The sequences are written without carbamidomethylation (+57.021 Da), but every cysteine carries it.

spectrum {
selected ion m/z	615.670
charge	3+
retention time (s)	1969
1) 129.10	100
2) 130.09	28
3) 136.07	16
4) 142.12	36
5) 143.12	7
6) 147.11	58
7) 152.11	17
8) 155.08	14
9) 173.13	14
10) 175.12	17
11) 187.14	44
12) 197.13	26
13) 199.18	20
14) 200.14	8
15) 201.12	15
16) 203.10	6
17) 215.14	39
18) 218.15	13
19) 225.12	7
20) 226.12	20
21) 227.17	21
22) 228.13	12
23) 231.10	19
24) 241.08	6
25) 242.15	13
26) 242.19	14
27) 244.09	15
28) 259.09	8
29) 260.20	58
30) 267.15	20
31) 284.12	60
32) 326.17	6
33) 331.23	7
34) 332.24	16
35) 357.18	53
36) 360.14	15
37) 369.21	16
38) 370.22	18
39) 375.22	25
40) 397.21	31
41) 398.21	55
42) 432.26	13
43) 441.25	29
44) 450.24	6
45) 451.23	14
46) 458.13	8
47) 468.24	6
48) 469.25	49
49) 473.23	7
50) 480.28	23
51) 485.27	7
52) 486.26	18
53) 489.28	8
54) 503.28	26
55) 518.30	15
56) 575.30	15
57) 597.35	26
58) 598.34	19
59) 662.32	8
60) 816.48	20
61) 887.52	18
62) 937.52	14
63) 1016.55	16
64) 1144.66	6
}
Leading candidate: LTEELNKEATVIQDLK as its M+1 isotope
ID confidence: 0.70
Other candidates: LTEELN[Deamidated]KEATVIQDLK [0.20]
Deamidation and a 13C precursor both add about 1 Da.
Organism: Homo sapiens
Fragment annotation (best match): {"y1-H2O": 129.10, "y1-NH3": 130.09, "y1": 147.11, "a2": 187.14, "b2-H2O": 197.13, "b2": 215.14, "y2-H2O": 242.19, "y2": 260.20, "b3-H2O": 326.17, "internal-ELN": 357.18, "internal-TEE": 360.14, "y3": 375.22, "b4": 473.23, "y4-H2O": 485.27, "y4-NH3": 486.26, "y4": 503.28, "y7": 816.48, "y8": 887.52, "y9": 1016.55, "y10": 1144.66}

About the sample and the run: Source species: Homo sapiens. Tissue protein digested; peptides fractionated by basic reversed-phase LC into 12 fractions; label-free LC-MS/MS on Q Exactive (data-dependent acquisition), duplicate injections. Sample details: material: lung tissue; clinical group: adjacent non-tumor lung; method: label-free LC-MS/MS, Q Exactive, basic reversed-phase fractionation; fraction: bRPLC fraction 01. Digestion protease: trypsin. Tandem mass spectra were obtained by HCD.